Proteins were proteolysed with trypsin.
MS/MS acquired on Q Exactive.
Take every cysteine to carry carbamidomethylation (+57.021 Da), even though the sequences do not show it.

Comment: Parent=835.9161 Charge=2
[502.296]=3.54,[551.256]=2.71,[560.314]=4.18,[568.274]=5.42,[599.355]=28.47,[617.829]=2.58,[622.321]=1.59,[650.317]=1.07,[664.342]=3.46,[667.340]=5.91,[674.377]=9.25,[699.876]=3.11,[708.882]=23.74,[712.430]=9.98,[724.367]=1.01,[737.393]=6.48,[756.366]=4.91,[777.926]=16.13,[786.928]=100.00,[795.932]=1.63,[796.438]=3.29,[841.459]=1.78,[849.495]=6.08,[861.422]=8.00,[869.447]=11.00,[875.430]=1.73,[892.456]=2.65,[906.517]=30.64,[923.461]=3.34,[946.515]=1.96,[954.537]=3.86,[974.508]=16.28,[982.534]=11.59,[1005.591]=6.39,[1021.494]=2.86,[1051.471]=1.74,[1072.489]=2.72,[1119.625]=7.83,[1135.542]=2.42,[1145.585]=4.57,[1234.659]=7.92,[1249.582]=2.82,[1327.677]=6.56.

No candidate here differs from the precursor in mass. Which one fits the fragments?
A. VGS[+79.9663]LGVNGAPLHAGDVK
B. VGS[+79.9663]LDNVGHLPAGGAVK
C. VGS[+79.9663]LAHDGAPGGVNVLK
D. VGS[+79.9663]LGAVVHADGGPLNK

Answer: B (VGS[+79.9663]LDNVGHLPAGGAVK). b and y ions matched to peaks: 3 for A, 12 for B, 3 for C and 3 for D.

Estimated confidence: almost certain, 99%
Peak identities:
ion	m/z
y6	502.296
y12++	560.314
b6-H3PO4	568.274
y7	599.355
y13++	617.829
b15-H3PO4++	664.342
b7-H3PO4	667.340
y14++	674.377
y15-H3PO4++	708.882
y8	712.430
b8-H3PO4	724.367
y16-H3PO4++	737.393
prec-H3PO4++	786.928
y9	849.495
b9-H3PO4	861.422
y10	906.517
b10-H3PO4	974.508
y11	1005.591
b10	1072.489
y12	1119.625
y13	1234.659
b15-H3PO4	1327.677
Probable co-eluting peptide: TSRPENAIIYNNNEDFQVGQAK (3+, m/z 836.74): b7 756.366, b8 869.447, y8 892.456, b9 982.534, y9 1021.494, y10 1135.542, y11 1249.582